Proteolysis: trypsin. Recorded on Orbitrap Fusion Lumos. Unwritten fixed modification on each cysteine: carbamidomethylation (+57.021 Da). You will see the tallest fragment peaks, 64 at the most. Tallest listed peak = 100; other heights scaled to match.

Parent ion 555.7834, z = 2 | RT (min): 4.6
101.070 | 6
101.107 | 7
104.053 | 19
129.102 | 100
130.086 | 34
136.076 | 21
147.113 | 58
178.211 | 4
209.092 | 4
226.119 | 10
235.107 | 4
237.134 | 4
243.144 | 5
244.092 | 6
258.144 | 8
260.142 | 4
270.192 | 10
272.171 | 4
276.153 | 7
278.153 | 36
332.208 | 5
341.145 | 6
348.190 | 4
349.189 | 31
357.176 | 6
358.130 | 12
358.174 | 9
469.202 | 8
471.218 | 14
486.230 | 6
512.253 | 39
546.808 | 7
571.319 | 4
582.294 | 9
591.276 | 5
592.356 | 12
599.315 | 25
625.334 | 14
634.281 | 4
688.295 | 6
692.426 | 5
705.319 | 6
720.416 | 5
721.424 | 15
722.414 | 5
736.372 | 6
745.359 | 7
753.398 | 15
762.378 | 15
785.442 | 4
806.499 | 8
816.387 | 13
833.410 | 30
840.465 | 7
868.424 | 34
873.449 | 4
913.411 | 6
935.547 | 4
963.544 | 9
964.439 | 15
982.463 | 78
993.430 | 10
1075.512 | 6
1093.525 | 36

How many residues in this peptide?
It has 9 residues.

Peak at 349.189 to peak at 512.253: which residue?
The two peaks differ by 163.064; this matches tyrosine (Y), residue mass 163.063.

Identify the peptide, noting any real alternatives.
KNDQIYAMK - 0.99

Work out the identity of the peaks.
ion	m/z
y1	147.113
y2	278.153
y3	349.189
y4	512.253
y5	625.334
y6	753.398
y7	868.424
y8	982.463
b2	243.144
b3	358.174
b4	486.230
b5	599.315
b6	762.378
b7	833.410
y1-18	129.102
y1-17	130.086
y2-18	260.142
y6-17	736.372
b2-17	226.119
b3-17	341.145
b4-17	469.202
b4-17^2+	235.107
b5-17	582.294
b6-17	745.359
b7-17	816.387
a1	101.107
a5	571.319
internal DQ	244.092
internal IYA	348.190
internal DQI	357.176
internal NDQI	471.218
imm. Q	101.070
imm. M	104.053
imm. Y	136.076

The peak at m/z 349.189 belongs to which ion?
m/z 349.189 corresponds to y3, i.e. the last 3 residues (AMK), charge 1+.